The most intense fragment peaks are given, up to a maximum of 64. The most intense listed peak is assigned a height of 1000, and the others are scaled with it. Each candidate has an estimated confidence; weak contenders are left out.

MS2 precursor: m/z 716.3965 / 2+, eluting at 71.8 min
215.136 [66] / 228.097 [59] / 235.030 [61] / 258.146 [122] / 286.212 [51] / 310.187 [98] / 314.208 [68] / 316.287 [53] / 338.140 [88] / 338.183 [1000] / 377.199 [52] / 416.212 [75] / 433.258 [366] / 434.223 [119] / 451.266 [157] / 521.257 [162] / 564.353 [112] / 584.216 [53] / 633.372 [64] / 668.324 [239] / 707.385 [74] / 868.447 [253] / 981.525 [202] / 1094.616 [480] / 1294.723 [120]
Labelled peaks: y3+ +TEK = 377.20 | y4+ +G = 434.22 | y5+ +S = 521.26 | y6+ +F = 668.32 | y8+ +SI = 868.45 | y9+ +I = 981.53 | y10+ +I = 1094.62 | y11+ +K(lac) = 1294.72 | b2+ +HK(lac) = 338.18 | b3+ +I = 451.27 | b4+ +I = 564.35 | y2-H2O+ = 258.15 | y4-H2O+ = 416.21 | b3-H2O+ = 433.26 | b5-H2O+ = 633.37 | a2+ = 310.19 | precursor-H2O++ = 707.39 | int. K(lac)I-CO = 286.21 | int. K(lac)I = 314.21
Putative peptide: HK(lac)IISIFSGTEK
How sure: moderate
Also possible: none found
Measured neutral mass: 1430.778 Da

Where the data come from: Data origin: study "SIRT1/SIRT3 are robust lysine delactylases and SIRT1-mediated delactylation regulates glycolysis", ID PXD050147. In terms of species, the sample is from Homo sapiens. The study asks whether the sirtuins SIRT1 and SIRT3 remove lysine lactylation (Kla) and which proteins they target. Proteins from wild-type, SIRT1 knockout and SIRT3 knockout HepG2 cells were digested, and lactylated or acetylated peptides were enriched with pan-specific antibodies and quantified. Protease: trypsin. Instrument: Q Exactive HF; fragmentation: HCD.